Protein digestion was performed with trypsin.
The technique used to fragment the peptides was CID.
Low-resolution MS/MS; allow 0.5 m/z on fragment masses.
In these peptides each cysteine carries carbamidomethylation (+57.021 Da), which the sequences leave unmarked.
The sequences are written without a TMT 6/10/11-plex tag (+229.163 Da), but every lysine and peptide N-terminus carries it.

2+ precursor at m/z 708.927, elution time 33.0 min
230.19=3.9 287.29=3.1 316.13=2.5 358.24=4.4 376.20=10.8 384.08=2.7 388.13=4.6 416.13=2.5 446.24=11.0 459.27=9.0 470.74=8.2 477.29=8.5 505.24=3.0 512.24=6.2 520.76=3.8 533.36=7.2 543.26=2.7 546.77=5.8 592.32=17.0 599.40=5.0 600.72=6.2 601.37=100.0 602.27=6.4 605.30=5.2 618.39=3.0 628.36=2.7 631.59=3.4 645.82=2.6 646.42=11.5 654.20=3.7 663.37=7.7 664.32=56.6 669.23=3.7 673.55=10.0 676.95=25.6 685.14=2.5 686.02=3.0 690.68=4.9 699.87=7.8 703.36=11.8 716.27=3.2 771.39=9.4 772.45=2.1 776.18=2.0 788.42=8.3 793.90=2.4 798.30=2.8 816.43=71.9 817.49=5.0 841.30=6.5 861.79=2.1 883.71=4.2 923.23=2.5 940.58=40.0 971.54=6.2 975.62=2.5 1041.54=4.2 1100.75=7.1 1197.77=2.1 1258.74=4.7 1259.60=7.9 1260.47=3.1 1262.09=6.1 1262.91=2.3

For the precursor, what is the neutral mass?
Applying (m/z − 1.00728) × 2 yields 1415.839 Da.

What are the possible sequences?
SESLGIPQK
Chance of being right: 99%

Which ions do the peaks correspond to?
  376.20 y_1
  446.24 b_2
  477.29 y_7-H2O²⁺
  505.24 a_3
  533.36 b_3
  601.37 y_3
  602.27 y_3 M+1
  618.39 a_4
  628.36 b_4-H2O
  646.42 b_4
  703.36 b_5
  771.39 y_5
  772.45 y_5 M+1
  788.42 a_6
  798.30 b_6-H2O
  816.43 b_6
  817.49 b_6 M+1
  971.54 y_7
  1041.54 b_8
  1100.75 y_8

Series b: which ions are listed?
b2, b3, b4, b5, b6 and b8.

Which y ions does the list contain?
y1, y3, y5, y7 and y8.

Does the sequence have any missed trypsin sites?
No, none.

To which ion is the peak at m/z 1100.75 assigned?
The ion y_8 accounts for m/z 1100.75: the last 8 residues (ESLGIPQK), charge 1+.